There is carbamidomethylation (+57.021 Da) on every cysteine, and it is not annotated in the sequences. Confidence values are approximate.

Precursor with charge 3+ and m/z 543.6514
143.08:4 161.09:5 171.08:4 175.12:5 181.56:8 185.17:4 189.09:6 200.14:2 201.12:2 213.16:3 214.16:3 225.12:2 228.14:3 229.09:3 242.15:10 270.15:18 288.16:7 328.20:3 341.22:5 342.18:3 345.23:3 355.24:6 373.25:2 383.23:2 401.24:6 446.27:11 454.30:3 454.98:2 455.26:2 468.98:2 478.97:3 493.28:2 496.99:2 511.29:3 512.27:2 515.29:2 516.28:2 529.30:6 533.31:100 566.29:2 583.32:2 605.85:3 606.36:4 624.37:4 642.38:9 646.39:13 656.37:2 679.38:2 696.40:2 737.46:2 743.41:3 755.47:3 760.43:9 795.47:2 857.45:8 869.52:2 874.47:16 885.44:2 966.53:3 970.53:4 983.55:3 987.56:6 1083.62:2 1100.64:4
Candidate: STVIQLLNNISTK[+42.0106]R [firm]
Chemical formula: C70H125N21O23
Theoretical neutral mass: 1627.9257 Da
Intensity explained: 88%
Backbone bonds with an ion: 12 of 13
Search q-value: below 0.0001
Precursor neutral mass: 1627.932 Da
Fragment annotation: y1 +R at 175.12; y2 +K[+42.0106] at 345.23; y3 +T at 446.27; y4 +S at 533.31; y5 +I at 646.39; y6 +N at 760.43; y7 +N at 874.47; y8 +L at 987.56; y9 +L at 1100.64; b2 +ST at 189.09; b3 +V at 288.16; b4 +I at 401.24; b5 +Q at 529.30; b6 +L at 642.38; b7 +L at 755.47; b8 +N at 869.52; b9 +N at 983.55; y2-NH3 at 328.20; y4-H2O at 515.29; y4-NH3 at 516.28; y6-NH3 at 743.41; y7-NH3 at 857.45; y8-NH3 at 970.53; y9-NH3 at 1083.62; y10-H2O 2+ at 605.85; b2-H2O at 171.08; b3-H2O at 270.15; b4-H2O at 383.23; b5-H2O at 511.29; b5-NH3 at 512.27; b6-H2O at 624.37; b7-H2O at 737.46; b9-NH3 at 966.53; a2 at 161.09; a4 at 373.25; internal VI-CO at 185.17; internal LN-CO at 200.14; internal TV at 201.12; internal VI at 213.16; internal IQ-CO at 214.16; internal LN at 228.14; internal NN at 229.09; internal IQ at 242.15; internal VIQ at 341.22; internal LNN at 342.18; internal IQL at 355.24; internal VIQL at 454.30; internal LLNN at 455.26

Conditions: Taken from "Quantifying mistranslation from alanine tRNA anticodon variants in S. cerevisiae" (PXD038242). Origin (species): Saccharomyces cerevisiae. Recorded for this sample: material: cells; medium: medium lacking leucine and uracil. For digestion, trypsin was used. These are HCD spectra acquired on Orbitrap Eclipse.